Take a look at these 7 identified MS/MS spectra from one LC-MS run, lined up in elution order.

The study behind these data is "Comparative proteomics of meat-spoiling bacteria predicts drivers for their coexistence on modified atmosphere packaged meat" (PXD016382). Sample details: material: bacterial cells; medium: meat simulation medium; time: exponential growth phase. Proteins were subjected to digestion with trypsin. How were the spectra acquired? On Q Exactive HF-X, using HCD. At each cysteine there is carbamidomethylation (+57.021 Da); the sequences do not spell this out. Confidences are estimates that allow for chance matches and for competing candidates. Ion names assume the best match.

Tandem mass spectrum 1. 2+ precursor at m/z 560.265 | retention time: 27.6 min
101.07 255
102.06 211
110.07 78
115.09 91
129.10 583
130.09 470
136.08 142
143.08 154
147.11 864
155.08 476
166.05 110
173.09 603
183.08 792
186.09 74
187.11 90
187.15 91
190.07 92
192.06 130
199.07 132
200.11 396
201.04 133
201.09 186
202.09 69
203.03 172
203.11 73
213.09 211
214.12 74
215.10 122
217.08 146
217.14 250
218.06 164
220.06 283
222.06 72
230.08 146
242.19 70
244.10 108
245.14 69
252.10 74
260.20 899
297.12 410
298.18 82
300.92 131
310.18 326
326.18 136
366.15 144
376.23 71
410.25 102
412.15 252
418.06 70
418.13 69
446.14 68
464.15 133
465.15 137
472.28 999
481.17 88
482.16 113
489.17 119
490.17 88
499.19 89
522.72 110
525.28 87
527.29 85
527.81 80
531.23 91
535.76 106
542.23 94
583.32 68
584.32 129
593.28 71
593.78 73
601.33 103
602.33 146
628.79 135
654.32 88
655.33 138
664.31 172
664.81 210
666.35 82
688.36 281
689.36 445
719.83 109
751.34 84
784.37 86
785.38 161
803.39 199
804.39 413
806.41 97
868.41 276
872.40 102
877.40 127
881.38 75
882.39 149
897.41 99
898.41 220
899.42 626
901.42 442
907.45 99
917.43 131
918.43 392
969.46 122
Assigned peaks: 147.11 [y1], 260.20 [y2], 472.28 [y4], 601.33 [y5], 688.36 [y6], 803.39 [y7], 917.43 [y8], 201.09 [b2], 129.10 [y1-H2O], 130.09 [y1-NH3], 242.19 [y2-H2O], 583.32 [y5-H2O], 785.38 [y7-H2O], 899.42 [y8-H2O], 183.08 [b2-H2O], 297.12 [b3-H2O], 412.15 [b4-H2O], 499.19 [b5-H2O], 102.06 [a1], 173.09 [a2], 326.18 [internal-PDI], 602.33 [y5 M+1], 689.36 [y6 M+1], 804.39 [y7 M+1], 918.43 [y8 M+1]
Best match: EANDSEPDIK picked at isotope +2
Conf.: very high
Bonds covered: 7 of 9
Protein's organism: Carnobacterium maltaromaticum
Measured neutral mass: 1118.515 Da (M+2 peak)
Order not fixed by the main ion series: E1-A2, P7-D8

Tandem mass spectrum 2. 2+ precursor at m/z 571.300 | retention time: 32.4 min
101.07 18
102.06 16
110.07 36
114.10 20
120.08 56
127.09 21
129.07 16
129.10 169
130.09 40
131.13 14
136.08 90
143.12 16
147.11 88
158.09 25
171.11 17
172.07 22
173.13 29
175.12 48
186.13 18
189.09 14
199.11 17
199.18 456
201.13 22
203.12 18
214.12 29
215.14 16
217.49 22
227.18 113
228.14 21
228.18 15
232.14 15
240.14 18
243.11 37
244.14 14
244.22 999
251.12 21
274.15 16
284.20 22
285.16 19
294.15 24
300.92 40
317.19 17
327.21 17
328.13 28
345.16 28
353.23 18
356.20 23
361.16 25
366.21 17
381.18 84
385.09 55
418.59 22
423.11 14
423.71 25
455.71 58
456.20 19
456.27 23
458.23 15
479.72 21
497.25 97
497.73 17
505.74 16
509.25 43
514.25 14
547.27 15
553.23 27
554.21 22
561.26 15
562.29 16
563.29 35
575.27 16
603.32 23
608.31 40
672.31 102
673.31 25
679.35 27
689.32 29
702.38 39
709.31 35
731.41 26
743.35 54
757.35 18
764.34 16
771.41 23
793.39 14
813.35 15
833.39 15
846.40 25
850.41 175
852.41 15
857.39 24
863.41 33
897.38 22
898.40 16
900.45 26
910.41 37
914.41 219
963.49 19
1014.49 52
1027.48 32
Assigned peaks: 147.11 [y1], 294.15 [y2], 381.18 [y3], 672.31 [y5], 743.35 [y6], 857.39 [y7], 914.41 [y8], 514.25 [y9^2+], 227.18 [b2], 284.20 [b3], 129.10 [y1-H2O], 130.09 [y1-NH3], 317.19 [y3-CH4SO], 608.31 [y5-CH4SO], 679.35 [y6-CH4SO], 850.41 [y8-CH4SO], 897.38 [y8-NH3], 505.74 [y9-NH3^2+], 199.18 [a2], 243.11 [internal-GNA], 285.16 [internal-LGN], 356.20 [internal-LGNA], 101.07 [imm. Q], 136.08 [imm. Y]
Best match: LLGNAYQSM[+15.9949]K picked at isotope +1
Conf.: very high
Bonds covered: 8 of 9
Protein's organism: Carnobacterium maltaromaticum
Measured neutral mass: 1140.585 Da (M+1 peak)
Order not fixed by the main ion series: Y6-Q7

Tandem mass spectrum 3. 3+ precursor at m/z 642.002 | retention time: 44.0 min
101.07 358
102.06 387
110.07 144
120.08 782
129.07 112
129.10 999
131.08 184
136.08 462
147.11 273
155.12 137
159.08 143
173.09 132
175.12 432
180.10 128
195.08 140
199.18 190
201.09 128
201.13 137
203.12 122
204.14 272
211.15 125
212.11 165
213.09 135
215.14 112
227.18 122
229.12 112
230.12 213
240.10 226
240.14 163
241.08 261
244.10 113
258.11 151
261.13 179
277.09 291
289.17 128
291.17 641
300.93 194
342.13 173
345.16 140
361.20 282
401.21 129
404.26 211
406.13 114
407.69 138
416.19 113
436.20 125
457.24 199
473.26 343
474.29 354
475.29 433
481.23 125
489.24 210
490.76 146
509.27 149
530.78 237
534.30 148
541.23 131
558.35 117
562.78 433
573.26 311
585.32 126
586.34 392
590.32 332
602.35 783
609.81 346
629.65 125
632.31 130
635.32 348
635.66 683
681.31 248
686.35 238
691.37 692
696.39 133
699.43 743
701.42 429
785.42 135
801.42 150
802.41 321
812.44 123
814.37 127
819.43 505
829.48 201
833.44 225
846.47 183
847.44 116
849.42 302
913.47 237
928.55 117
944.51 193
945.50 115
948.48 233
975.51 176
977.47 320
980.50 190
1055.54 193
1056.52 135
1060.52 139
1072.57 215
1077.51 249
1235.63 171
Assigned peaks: 147.11 [y1], 204.14 [y2], 291.17 [y3], 404.26 [y4], 475.29 [y5], 590.32 [y6], 691.37 [y7], 819.43 [y8], 948.48 [y9], 1077.51 [y10], 473.26 [b4], 586.34 [b5], 699.43 [b6], 846.47 [b7], 975.51 [b8], 129.10 [y1-H2O], 801.42 [y8-H2O], 802.41 [y8-NH3], 401.21 [y8-H2O^2+], 558.35 [a5], 635.66 [prec-H2O^3+], 345.16 [internal-MNV], 406.13 [internal-M[+15.9949]EE], 101.07 [imm. Q], 102.06 [imm. E]
Best match: KMNVLLM[+15.9949]EEQTDALSGK picked at isotope +1
Conf.: very high
Bonds covered: 13 of 16
Protein's organism: Carnobacterium maltaromaticum
Measured neutral mass: 1922.984 Da (M+1 peak)
Order not fixed by the main ion series: K1-V4

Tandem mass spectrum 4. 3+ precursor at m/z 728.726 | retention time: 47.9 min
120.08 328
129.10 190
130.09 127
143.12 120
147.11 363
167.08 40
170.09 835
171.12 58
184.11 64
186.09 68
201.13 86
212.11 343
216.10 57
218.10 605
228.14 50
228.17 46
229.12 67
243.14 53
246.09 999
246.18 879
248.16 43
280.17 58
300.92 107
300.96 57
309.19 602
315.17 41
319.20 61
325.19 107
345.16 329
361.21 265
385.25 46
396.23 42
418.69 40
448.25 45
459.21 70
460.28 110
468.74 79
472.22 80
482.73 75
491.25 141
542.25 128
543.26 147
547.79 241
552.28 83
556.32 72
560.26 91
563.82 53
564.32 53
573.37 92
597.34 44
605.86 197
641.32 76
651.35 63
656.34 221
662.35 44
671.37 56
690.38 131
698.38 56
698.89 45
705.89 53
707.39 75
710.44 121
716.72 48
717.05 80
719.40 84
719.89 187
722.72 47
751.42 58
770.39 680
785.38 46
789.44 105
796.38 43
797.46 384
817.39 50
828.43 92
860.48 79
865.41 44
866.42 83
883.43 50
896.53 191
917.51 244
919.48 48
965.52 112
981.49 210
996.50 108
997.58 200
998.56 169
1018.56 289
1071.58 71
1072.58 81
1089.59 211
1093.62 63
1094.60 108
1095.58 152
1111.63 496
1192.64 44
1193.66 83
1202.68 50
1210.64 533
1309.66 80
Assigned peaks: 147.11 [y1], 248.16 [y2], 319.20 [y3], 448.25 [y4], 690.38 [y6], 789.44 [y7], 860.48 [y8], 917.51 [y9], 1018.56 [y10], 1089.59 [y11], 1202.68 [y12], 707.39 [y14^2+], 472.22 [b4], 543.26 [b5], 656.34 [b6], 770.39 [b7], 981.49 [b9], 491.25 [b9^2+], 547.79 [b10^2+], 662.35 [b13^2+], 129.10 [y1-H2O], 130.09 [y1-NH3], 1071.58 [y11-H2O], 1072.58 [y11-NH3], 170.09 [b3-H2O^2+], 482.73 [b9-NH3^2+], 722.72 [prec-NH3^3+], 228.14 [internal-GAV], 325.19 [internal-INP], 396.23 [internal-AINP]
Best match: READAINPNLATGAVELEATK picked at isotope +1
Conf.: very high
Bonds covered: 15 of 20
Protein's organism: Carnobacterium maltaromaticum
Measured neutral mass: 2183.156 Da (M+1 peak)
Order not fixed by the main ion series: R1-D4, P8-N9, E16-L17

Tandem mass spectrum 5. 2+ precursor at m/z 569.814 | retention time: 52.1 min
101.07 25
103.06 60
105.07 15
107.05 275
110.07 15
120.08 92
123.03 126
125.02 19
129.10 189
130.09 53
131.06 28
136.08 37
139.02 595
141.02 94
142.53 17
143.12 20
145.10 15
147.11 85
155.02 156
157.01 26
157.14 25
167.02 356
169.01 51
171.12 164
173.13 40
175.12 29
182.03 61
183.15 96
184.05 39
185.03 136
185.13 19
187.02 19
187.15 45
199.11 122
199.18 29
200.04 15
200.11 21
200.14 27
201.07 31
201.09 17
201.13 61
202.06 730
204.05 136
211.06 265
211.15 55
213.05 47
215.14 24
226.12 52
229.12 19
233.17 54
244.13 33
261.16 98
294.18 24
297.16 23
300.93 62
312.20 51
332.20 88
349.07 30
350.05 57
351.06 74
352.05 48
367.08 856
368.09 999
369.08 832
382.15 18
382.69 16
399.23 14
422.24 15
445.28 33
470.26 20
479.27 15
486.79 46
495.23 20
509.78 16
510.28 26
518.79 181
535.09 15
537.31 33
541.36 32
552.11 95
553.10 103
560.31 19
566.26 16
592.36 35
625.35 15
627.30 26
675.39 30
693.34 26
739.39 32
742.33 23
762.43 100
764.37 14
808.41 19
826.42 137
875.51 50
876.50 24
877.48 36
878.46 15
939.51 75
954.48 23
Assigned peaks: 147.11 [y1], 261.16 [y2], 332.20 [y3], 445.28 [y4], 592.36 [y5], 739.39 [y6], 826.42 [y7], 939.51 [y8], 470.26 [y8^2+], 518.79 [y9^2+], 199.11 [b2], 312.20 [b3], 399.23 [b4], 693.34 [b6], 129.10 [y1-H2O], 130.09 [y1-NH3], 244.13 [y2-NH3], 675.39 [y6-CH4SO], 762.43 [y7-CH4SO], 808.41 [y7-H2O], 875.51 [y8-CH4SO], 486.79 [y9-CH4SO^2+], 509.78 [y9-H2O^2+], 510.28 [y9-NH3^2+], 294.18 [b3-H2O], 171.12 [a2], 560.31 [prec-H2O^2+], 120.08 [imm. F]
Best match: TPLSM[+15.9949]FLANK picked at isotope +1
Conf.: very high
Bonds covered: 9 of 9
Measured neutral mass: 1137.613 Da (M+1 peak)
Order not fixed by the main ion series: none

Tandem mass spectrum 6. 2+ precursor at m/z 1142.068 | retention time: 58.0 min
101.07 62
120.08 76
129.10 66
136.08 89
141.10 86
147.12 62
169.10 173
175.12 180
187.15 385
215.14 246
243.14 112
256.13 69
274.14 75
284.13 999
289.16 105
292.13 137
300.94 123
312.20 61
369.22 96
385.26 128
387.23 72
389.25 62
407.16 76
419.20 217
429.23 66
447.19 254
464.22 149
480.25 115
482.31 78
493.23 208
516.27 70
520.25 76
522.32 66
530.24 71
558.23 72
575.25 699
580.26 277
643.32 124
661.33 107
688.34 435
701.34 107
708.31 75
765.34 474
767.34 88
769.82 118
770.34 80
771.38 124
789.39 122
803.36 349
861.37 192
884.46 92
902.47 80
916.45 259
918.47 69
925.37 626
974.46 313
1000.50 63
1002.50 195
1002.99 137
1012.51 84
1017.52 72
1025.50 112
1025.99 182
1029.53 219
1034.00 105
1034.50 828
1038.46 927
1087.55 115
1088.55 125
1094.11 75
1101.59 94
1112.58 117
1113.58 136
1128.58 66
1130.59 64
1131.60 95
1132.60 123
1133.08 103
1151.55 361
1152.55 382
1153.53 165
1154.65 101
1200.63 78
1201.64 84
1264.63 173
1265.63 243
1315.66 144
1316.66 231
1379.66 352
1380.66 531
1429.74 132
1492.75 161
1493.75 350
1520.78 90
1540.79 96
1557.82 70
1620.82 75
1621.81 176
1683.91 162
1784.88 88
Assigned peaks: 175.12 [y1], 289.16 [y2], 493.23 [y4], 580.26 [y5], 708.31 [y6], 765.34 [y7], 925.37 [y8], 1038.46 [y9], 1151.55 [y10], 1264.63 [y11], 1379.66 [y12], 1492.75 [y13], 1620.82 [y14], 1034.00 [y18^2+], 215.14 [b2], 312.20 [b3], 661.33 [b6], 789.39 [b7], 902.47 [b8], 1130.59 [b10], 429.23 [y4-CH4SO], 701.34 [y7-CH4SO], 861.37 [y8-CH4SO], 974.46 [y9-CH4SO], 1087.55 [y10-CH4SO], 1200.63 [y11-CH4SO], 1315.66 [y12-CH4SO], 1025.50 [y18-NH3^2+], 480.25 [b5-H2O], 643.32 [b6-H2O], 771.38 [b7-H2O], 884.46 [b8-H2O], 1112.58 [b10-H2O], 187.15 [a2], 284.13 [internal-PAD], 407.16 [internal-DYQ], 447.19 [internal-PADY], 520.25 [internal-DYQI], 575.25 [internal-PADYQ], 688.34 [internal-PADYQI], 101.07 [imm. Q], 136.08 [imm. Y], 1025.99 [y18-NH3^2+ M+1], 1034.50 [y18^2+ M+1], 1088.55 [y10-CH4SO M+1], 1131.60 [b10 M+1], 1132.60 [b10 M+2], 1152.55 [y10 M+1], 1201.64 [y11-CH4SO M+1], 1265.63 [y11 M+1], 1316.66 [y12-CH4SO M+1], 1380.66 [y12 M+1], 1493.75 [y13 M+1], 1621.81 [y14 M+1]
Best match: TLPADYQIDLILCGQSGM[+15.9949]NR picked at isotope +2
Conf.: very high
Bonds covered: 15 of 19
Protein's organism: Carnobacterium maltaromaticum
Measured neutral mass: 2282.121 Da (M+2 peak)
Order not fixed by the main ion series: T1-L2, A4-Y6, G17-M18

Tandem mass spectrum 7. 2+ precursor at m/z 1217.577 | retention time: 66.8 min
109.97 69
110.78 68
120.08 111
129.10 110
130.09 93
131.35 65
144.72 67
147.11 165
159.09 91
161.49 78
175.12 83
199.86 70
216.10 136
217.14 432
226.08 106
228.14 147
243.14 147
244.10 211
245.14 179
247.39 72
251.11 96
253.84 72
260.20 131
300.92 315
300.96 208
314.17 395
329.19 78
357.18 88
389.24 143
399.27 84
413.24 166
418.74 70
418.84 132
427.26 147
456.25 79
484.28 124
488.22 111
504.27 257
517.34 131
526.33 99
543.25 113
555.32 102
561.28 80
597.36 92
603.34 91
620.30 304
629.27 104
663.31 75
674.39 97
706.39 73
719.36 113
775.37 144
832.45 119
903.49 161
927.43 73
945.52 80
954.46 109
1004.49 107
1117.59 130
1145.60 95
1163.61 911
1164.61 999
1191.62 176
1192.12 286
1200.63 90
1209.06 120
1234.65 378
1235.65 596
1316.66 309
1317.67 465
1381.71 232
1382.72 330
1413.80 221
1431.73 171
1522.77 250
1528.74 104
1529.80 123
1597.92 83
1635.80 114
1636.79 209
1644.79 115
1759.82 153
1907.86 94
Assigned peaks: 147.11 [y1], 260.20 [y2], 389.24 [y3], 504.27 [y4], 603.34 [y5], 674.39 [y6], 903.49 [y8], 1163.61 [y10], 1234.65 [y11], 1381.71 [y12], 245.14 [b2], 488.22 [b4], 129.10 [y1-H2O], 130.09 [y1-NH3], 1145.60 [y10-H2O], 217.14 [a2], 357.18 [internal-IEN], 561.28 [internal-PYTQA], 120.08 [imm. F], 159.09 [imm. W], 1164.61 [y10 M+1], 1235.65 [y11 M+1], 1382.72 [y12 M+1]
Best match: MIENWDDFFAPYTQAVDELK picked at isotope +2
Conf.: very high
Bonds covered: 12 of 19
Protein's organism: Carnobacterium maltaromaticum
Measured neutral mass: 2433.139 Da (M+2 peak)
Order not fixed by the main ion series: M1-I2, E3-N4, W5-F8, P11-Y12, T13-Q14